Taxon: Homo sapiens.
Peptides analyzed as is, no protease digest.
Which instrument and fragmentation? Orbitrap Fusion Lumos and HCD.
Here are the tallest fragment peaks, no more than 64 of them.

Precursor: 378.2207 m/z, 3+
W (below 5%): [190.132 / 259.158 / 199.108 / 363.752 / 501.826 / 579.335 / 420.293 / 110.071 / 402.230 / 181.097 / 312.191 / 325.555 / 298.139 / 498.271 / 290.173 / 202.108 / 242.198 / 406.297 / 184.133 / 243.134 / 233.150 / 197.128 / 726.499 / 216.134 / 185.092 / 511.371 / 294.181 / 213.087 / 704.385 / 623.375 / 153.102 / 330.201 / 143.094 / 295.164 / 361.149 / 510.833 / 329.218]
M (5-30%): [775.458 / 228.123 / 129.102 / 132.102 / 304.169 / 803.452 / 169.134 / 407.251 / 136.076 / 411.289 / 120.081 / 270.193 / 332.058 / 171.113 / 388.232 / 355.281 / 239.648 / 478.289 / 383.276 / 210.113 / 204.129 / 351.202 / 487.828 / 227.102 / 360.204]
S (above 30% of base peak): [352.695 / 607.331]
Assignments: 132.10 (y1 +L) | 233.15 (y2 +T) | 330.20 (y3 +P) | 270.19 (b2 +RL) | 407.25 (b3 +H) | 204.13 (b3 2+) | 478.29 (b4 +A) | 239.65 (b4 2+) | 607.33 (b5 +E) | 304.17 (b5 2+) | 704.39 (b6 +P) | 352.70 (b6 2+) | 803.45 (b7 +V) | 402.23 (b7 2+) | 312.19 (y3-H2O) | 295.16 (b5-H2O 2+) | 242.20 (a2) | 579.34 (a5) | 775.46 (a7) | 169.13 (internal PV-CO) | 171.11 (internal PT-CO) | 181.10 (internal PT-H2O) | 197.13 (internal PV) | 199.11 (internal PT) | 227.10 (internal EP) | 294.18 (internal PVP) | 298.14 (internal AEP) | 110.07 (imm(H))
Candidates:
#1 RLHAEPVPTL (0.99)
Modifications: none | Formula: C51H85N15O14 | Mass error: +0.2 ppm | Protein match: Sialoadhesin (SIGLEC1, Q9BZZ2) | Protein positions: 1487-1496 | Measured neutral mass: 1131.640 Da | Residues whose order the peaks leave open: R1-L2
Likely co-fragmented peptide: RLLKSKLYL, charge 3, m/z 378.58; its peaks: 383.28 (b3) | 511.37 (b4) | 623.38 (y5) | 726.50 (b6)